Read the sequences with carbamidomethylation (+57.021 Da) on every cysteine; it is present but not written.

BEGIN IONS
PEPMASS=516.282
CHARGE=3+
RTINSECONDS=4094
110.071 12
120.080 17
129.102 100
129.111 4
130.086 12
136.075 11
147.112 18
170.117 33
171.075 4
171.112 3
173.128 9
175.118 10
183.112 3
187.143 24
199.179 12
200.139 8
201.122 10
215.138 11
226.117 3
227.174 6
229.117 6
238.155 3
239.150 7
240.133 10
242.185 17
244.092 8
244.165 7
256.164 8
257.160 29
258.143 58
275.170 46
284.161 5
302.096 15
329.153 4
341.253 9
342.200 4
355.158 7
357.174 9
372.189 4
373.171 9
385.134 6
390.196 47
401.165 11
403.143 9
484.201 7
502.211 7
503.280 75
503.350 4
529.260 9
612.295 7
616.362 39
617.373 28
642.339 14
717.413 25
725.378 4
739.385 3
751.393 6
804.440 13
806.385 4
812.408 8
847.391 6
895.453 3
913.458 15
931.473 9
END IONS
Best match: LKVN(+0.98)GETSTIIDQK
Confidence: likely
Peaks accounted for: {"y1-H2O": 129.10, "y1-NH3": 130.09, "y1": 147.11, "int. TI-CO": 187.14, "int. II-CO": 199.18, "int. ID-CO": 201.12, "int. TI": 215.14, "int. II": 227.17, "int. ID": 229.12, "b2": 242.19, "int. DQ": 244.09, "y2-H2O": 257.16, "y2-NH3": 258.14, "y2": 275.17, "int. N(+0.98)GE": 302.10, "b3": 341.25, "int. IID": 342.20, "int. IDQ": 357.17, "y3-H2O": 372.19, "y3-NH3": 373.17, "y3": 390.20, "int. VN(+0.98)GE": 401.17, "int. N(+0.98)GET": 403.14, "y4": 503.28, "y5": 616.36, "b6": 642.34, "y6": 717.41, "b7-H2O": 725.38, "y7": 804.44, "b8-H2O": 812.41, "b9-H2O": 913.46, "b9": 931.47}

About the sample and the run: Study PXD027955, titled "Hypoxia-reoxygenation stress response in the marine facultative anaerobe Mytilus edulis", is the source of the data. The sample is from Mytilus edulis. Conditions of this sample: material: digestive gland mitochondria; extract: phosphoprotein enrichment; treatment: normoxic control. The peptides result from digestion with trypsin. Instrument for these spectra: Q Exactive.